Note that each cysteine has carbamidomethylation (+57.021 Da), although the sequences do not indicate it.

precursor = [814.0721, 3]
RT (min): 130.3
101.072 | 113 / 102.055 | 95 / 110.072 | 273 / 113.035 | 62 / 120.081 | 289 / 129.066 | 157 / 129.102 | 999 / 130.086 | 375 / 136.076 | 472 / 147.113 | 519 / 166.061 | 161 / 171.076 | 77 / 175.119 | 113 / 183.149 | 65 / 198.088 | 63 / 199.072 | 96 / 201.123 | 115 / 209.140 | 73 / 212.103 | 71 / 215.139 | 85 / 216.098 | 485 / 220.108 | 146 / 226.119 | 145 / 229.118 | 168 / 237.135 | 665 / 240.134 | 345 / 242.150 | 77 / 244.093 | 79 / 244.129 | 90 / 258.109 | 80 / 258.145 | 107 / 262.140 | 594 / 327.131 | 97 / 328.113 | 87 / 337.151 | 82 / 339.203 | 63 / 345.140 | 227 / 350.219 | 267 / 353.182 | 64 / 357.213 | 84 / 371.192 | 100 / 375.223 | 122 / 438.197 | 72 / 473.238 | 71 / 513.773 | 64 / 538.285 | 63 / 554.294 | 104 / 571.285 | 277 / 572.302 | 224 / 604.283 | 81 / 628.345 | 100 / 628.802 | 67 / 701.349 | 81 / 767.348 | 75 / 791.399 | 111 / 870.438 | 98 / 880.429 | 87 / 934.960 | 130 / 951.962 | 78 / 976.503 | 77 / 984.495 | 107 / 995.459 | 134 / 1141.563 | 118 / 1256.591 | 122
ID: TNEKVELQELN[+0.9840]DRFANYIDK
Probability correct: 99%
Other possibilities: none found
Modified residues: deamidation on N11
Theoretical neutral mass: 2439.1918 Da
From protein: Vimentin (VIM, P08670)
Measured neutral mass: 2439.194 Da
Fragment matches:
101.07  Imm-Q
102.06  Imm-E
120.08  Imm-F
129.10  y1-18
130.09  y1-17
136.08  Imm-Y
147.11  y1
198.09  b2-18
199.07  b2-17
201.12  internal-VE-28
216.10  b2
229.12  internal-VE
240.13  internal-EK-18
242.15  internal-LQ
244.09  internal-NE
244.13  y2-18
258.11  internal-QE
258.15  internal-EK
262.14  y2
327.13  b3-18
328.11  b3-17
345.14  b3
353.18  y6-18^2
357.21  y3-18
371.19  internal-ELQ
375.22  y3
473.24  b4
513.77  y8^2
538.29  y4
554.29  b5-18
571.29  y9^2
572.30  b5
628.80  y10^2
701.35  b6
870.44  y7
934.96  y15^2
951.96  b16^2
984.50  y16^2
1141.56  y9
1256.59  y10

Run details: The sample is from Homo sapiens. Conditions of this sample: material: peripheral blood mononuclear cells; treatment: inflammatory stimulation; extract: nuclear proteins; method: Q Exactive LC-MS/MS. Digestion protease: trypsin. For these spectra the fragmentation method was HCD.